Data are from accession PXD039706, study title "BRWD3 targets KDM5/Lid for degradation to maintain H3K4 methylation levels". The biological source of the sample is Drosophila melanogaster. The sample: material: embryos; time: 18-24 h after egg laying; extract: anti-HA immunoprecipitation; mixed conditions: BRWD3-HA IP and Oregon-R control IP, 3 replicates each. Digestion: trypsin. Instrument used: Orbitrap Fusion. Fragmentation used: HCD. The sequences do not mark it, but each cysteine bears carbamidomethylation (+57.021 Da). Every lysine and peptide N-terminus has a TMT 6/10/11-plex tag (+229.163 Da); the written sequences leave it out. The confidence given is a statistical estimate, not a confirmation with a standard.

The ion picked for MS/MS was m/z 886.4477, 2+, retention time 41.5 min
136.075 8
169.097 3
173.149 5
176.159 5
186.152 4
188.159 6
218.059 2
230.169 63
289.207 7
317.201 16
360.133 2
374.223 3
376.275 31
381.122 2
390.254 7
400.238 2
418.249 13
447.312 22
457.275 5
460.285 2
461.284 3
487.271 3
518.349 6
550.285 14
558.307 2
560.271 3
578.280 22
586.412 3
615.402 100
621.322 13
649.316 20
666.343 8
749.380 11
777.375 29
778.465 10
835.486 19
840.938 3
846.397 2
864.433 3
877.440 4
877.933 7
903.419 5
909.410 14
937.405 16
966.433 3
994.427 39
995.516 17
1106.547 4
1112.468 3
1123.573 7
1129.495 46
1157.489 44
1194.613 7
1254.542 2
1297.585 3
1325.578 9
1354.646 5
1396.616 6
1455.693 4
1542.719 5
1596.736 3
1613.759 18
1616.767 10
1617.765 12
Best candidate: STCAQCGYPAAK
Chance of being right: 99%
Other candidates: none found
Formula: C69[13C]8H124N18[15N]2O23S2
Monoisotopic mass: 1770.8799 Da
Precursor error: +0.6 ppm
Explained intensity: 86%
Bond coverage: 11 of 11
Protein match: Large ribosomal subunit protein eL37A (RpL37-1, Q9VXX8)
Protein positions: 32-43
Species: Drosophila melanogaster
Observed mass: 1770.881 Da
Assigned peaks: 615.402 -> y4+, 230.169 -> cleaved tag, 1129.495 -> a8+, 1157.489 -> b8+, 994.427 -> b7+, 376.275 -> y1+, 777.375 -> b5+, 578.280 -> b3+, 447.312 -> y2+, 649.316 -> b4+, 835.486 -> y6+, 995.516 -> y7+, 317.201 -> b1+, 937.405 -> b6+, 550.285 -> a3+, 909.410 -> a6+, 621.322 -> a4+, 418.249 -> b2+, 749.380 -> a5+, 778.465 -> y5+, 1325.578 -> b10+, 136.075 -> imm(Y), 1123.573 -> y8+, 289.207 -> a1+, 390.254 -> a2+, 1194.613 -> y9+, 877.933 -> precursor-NH3++, 1396.616 -> b11+, 518.349 -> y3+, 1354.646 -> y10+, 1106.547 -> y8-NH3+, 877.440 -> precursor-H2O++, 1455.693 -> y11+, 1297.585 -> a10+, 966.433 -> a7+, 169.097 -> PA internal, 560.271 -> b3-H2O+, 360.133 -> CAQ internal, 381.122 -> CGY internal, 1254.542 -> b9+, 400.238 -> b2-H2O+, 218.059 -> CG internal